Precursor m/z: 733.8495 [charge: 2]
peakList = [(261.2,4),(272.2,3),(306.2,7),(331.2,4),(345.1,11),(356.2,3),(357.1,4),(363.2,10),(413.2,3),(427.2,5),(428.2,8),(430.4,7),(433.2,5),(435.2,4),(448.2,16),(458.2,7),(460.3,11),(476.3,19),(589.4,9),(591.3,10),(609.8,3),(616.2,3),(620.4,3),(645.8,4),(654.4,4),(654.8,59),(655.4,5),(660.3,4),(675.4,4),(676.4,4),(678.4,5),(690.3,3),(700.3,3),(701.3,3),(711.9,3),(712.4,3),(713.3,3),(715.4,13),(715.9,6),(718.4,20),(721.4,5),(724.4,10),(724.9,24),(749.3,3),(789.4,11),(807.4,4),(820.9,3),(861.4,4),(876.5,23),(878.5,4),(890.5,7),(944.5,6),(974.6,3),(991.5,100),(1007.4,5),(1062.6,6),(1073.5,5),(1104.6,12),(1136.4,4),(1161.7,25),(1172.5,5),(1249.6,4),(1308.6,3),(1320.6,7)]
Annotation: 306.2 b3; 331.2 y3; 345.1 b4-H2O; 363.2 b4; 448.2 a5; 458.2 b5-H2O; 460.3 y4; 476.3 b5; 589.4 y5; 591.3 b6; 654.8 y12 2+; 660.3 b7-H2O; 678.4 b7; 700.3 y6-H2O; 718.4 y6; 721.4 a8; 724.9 p-H2O 2+; 749.3 b8; 789.4 y7; 876.5 y8; 878.5 b9; 991.5 y9; 1007.4 b10; 1104.6 y10; 1136.4 b11; 1161.7 y11; 1249.6 b12; 1308.6 y12; 1320.6 b13
Matches:
* SAFGIDSAEEELAK (99%)
Elemental formula: C63H99N15O25
Error: -6.3 ppm
Share of listed intensity explained: 72%
Bond coverage: 12 of 13
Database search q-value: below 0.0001
Measured neutral mass: 1465.684 Da
Residues whose order the peaks leave open: S1-A2

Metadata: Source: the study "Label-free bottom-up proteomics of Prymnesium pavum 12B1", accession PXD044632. The material is from Prymnesium parvum. Proteins were subjected to digestion with trypsin. Fragment spectra were generated by CID and measured on Orbitrap Fusion. Fragment tolerance: 0.5 m/z.